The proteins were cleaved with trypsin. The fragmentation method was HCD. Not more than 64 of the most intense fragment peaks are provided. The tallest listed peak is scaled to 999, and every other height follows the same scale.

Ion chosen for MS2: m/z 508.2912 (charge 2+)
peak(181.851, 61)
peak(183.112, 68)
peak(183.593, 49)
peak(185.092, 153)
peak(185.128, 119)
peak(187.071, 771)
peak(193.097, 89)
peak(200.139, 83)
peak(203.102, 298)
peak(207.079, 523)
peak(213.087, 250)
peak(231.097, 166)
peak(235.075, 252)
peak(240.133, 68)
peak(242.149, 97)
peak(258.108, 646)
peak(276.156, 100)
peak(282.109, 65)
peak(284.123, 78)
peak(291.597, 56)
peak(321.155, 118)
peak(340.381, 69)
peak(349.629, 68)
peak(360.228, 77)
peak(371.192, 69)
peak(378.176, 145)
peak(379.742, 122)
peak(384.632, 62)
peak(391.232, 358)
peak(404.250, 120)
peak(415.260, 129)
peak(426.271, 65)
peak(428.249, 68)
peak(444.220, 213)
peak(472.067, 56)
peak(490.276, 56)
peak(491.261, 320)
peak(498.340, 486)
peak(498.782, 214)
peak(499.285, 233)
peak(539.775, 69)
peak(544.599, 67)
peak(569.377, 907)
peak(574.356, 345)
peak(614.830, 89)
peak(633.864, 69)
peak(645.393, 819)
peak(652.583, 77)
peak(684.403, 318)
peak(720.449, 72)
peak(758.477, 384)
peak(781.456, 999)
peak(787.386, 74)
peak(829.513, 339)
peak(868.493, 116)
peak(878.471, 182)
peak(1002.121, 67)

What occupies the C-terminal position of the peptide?
K (lysine).

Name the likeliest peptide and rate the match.
1. DAALAGLKEK (very high, 99%)

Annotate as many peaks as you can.
187.071 is b2 | 242.149 is internal LAG | 258.108 is b3 | 276.156 is y2 | 371.192 is b4 | 379.742 is y7++ | 404.250 is y3 | 415.260 is y8++ | 428.249 is internal GLKE | 499.285 is prec-H2O++ | 574.356 is y5 | 645.393 is y6 | 758.477 is y7 | 829.513 is y8

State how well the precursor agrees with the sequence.
Taking 508.2928 as the calculated m/z, the error equals -3.1 ppm.

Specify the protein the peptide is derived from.
Probable chaperone protein ClpB 1 (clpB1, Q8KG79), residues 311 to 320.